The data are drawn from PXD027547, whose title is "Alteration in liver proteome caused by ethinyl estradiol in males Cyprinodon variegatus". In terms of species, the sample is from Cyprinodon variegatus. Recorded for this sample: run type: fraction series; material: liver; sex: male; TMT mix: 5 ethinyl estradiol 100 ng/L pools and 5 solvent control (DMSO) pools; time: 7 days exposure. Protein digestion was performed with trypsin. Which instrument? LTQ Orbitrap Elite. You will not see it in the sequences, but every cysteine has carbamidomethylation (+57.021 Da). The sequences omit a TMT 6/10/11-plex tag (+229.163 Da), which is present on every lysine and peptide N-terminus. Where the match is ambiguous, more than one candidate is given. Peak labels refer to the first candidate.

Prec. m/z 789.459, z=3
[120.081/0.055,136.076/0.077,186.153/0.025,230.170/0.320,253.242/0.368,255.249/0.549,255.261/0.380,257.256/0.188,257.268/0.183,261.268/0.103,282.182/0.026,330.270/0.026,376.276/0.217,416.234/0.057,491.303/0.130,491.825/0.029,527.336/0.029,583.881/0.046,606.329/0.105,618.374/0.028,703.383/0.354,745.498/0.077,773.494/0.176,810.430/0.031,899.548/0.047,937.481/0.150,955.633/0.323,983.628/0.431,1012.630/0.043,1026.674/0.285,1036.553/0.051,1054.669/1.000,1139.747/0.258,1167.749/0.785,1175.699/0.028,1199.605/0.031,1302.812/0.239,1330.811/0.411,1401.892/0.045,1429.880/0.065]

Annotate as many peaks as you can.
376.28 -> y1 +K, 491.30 -> y2 +D, 606.33 -> y3 +D, 703.38 -> y4 +P, 937.48 -> y6 +FS, 1036.55 -> y7 +V, 1199.61 -> y8 +Y, 416.23 -> b2 +GE, 773.49 -> b3 +K, 983.63 -> b5 +PL, 1054.67 -> b6 +A, 1167.75 -> b7 +L, 1330.81 -> b8 +Y, 1429.88 -> b9 +V, 745.50 -> a3, 955.63 -> a5, 1026.67 -> a6, 1139.75 -> a7, 1302.81 -> a8, 1401.89 -> a9, 282.18 -> PLA internal, 120.08 -> imm(F), 136.08 -> imm(Y), 230.17 -> intact tag

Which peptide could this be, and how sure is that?
GEKPLALYVFSPDDK, probability 99%

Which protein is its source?
Aldehyde dehydrogenase (A0A3Q2E4Q9), residues 361 to 375; the same sequence is also encoded elsewhere (other genes: 1).